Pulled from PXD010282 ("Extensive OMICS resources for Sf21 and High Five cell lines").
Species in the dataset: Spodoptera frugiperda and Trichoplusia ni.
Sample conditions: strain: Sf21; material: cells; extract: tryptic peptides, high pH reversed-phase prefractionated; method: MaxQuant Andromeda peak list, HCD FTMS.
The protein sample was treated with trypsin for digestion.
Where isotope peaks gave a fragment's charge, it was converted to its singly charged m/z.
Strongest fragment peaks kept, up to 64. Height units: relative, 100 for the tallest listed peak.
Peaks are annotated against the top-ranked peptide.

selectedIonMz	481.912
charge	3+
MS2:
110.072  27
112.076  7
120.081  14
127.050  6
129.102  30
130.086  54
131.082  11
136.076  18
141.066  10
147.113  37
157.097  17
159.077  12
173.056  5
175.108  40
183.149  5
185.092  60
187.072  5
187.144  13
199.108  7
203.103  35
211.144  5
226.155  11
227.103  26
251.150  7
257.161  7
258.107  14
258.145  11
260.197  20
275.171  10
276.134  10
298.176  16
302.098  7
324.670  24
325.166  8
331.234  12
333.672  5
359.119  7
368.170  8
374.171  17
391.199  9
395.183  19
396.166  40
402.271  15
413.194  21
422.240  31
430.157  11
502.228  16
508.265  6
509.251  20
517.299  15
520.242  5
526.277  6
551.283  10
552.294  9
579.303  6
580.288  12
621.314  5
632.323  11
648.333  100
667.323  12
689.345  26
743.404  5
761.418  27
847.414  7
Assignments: immonium H 110.072, immonium F 120.081, y(1)-H2O 129.102, y(1)-NH3 130.086, y(1) 147.113, internal-DAA 258.107, y(2) 260.197, b(2) 276.134, internal-DDA 302.098, y(3) 331.234, b(6)-H2O^2+ 333.672, internal-AGDD 359.119, b(3)-H2O 395.183, b(3)-NH3 396.166, y(4) 402.271, b(3) 413.194, b(4)-H2O 508.265, b(4)-NH3 509.251, y(5) 517.299, b(4) 526.277, b(5)-H2O 579.303, b(5)-NH3 580.288, y(6) 632.323, b(6)-NH3 667.323, y(7) 689.345, y(9) 847.414
Candidate: QFHLASAGDDAALK, 0.99
Modified residues: none
Molecular formula: C63H98N18O21
Monoisotopic mass: 1442.7154 Da
Share of listed intensity explained: 42%
Backbone bonds with an ion: 11 of 13
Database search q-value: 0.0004
Observed mass: 1442.714 Da